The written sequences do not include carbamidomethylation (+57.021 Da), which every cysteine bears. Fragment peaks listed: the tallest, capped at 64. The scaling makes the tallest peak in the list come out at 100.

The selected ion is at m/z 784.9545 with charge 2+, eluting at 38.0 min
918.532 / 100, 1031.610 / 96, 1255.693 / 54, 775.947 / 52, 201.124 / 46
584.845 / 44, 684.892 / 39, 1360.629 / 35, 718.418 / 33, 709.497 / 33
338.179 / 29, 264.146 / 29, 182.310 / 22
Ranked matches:
- TVLSHLSLILSTER, probability 90%
Mods: none
Theoretical neutral mass: 1567.8934 Da
Intensity explained: 76%
Bond coverage: 6 of 13
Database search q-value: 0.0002
Protein match: Uncharacterized protein (FEAC_19770, A0A0D8FVH6)
Position in protein: 285-298
Protein's organism: Ferrimicrobium acidiphilum
Interpreted peaks: 918.53 is y8+, 1031.61 is y9+, 1255.69 is y11+, 775.95 is prec-H2O++, 201.12 is b2+, 584.85 is y10++, 684.89 is y12++, 718.42 is y6+

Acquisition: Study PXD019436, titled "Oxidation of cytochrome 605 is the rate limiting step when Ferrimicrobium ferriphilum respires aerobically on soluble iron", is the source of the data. Taxonomy: Ferrimicrobium acidiphilum DSM 19497. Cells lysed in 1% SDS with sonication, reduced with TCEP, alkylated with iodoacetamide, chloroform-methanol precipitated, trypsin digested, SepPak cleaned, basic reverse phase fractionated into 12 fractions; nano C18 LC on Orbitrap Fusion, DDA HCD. Experimental condition: strain: DSM 19497; material: cells. Proteins were digested with trypsin. The fragmentation method was HCD, and the measurements were made on Orbitrap Fusion.